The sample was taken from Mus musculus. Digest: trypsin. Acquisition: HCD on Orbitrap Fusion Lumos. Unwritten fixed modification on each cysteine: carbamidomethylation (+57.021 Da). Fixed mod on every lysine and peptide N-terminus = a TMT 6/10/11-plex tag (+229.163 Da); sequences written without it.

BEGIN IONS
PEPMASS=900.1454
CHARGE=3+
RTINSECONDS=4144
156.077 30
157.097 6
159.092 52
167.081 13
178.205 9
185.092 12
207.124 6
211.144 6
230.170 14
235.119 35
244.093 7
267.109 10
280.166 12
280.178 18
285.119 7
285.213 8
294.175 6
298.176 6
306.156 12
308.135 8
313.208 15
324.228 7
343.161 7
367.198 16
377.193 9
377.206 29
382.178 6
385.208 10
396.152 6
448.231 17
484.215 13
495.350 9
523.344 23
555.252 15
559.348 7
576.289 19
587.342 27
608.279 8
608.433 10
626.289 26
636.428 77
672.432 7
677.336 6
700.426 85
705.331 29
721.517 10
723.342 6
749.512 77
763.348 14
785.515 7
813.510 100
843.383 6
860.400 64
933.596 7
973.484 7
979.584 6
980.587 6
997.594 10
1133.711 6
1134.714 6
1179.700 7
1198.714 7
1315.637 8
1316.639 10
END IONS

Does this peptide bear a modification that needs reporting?
Yes, report oxidation on M1.

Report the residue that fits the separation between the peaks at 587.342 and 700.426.
The separation is 113.084, consistent with leucine or isoleucine (L/I) at residue mass 113.084.

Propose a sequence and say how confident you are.
M[Oxidation]PILIPSLSWGGEVIPHAAAQEH (high)

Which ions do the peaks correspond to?
y1 (156.077) | internal PS-CO (157.097) | imm W (159.092) | internal PS-H2O (167.081) | internal PS (185.092) | internal PH-CO (207.124) | internal PI (211.144) | intact tag (230.170) | internal PH (235.119) | internal GGE (244.093) | y2-H2O (267.109) | internal IPS-H2O (280.166) | y2 (285.119) | internal IPS (298.176) | internal PHA (306.156) | internal PIL (324.228) | internal GGEV (343.161) | internal PHAA (377.193) | b1 (377.206) | y7++ (382.178) | internal PSLS (385.208) | y3-NH3 (396.152) | internal PHAAA (448.231) | y4 (484.215) | b3-CH4SO (523.344) | y5 (555.252) | a3 (559.348) | internal PHAAAQ (576.289) | b3 (587.342) | y6-H2O (608.279) | y6 (626.289) | b4-CH4SO (636.428) | a4 (672.432) | b4 (700.426) | b5-CH4SO (749.512) | y7 (763.348) | a5 (785.515) | b5 (813.510) | y8 (860.400) | b7-CH4SO (933.596) | y9 (973.484) | b7-H2O (979.584) | b7-H2O M+1 (980.587) | b7 (997.594) | b9-CH4SO (1133.711) | b9-CH4SO M+1 (1134.714) | b9-H2O (1179.700) | y13 (1315.637) | y13 M+1 (1316.639)

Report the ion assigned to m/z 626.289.
The ion y6 gives the peak at m/z 626.289; it corresponds to the last 6 residues (AAAQEH), charge 1+.

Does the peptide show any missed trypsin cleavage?
Count: 0.

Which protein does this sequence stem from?
Bile acid-CoA:amino acid N-acyltransferase (Baat, Q91X34), residues 377 to 399.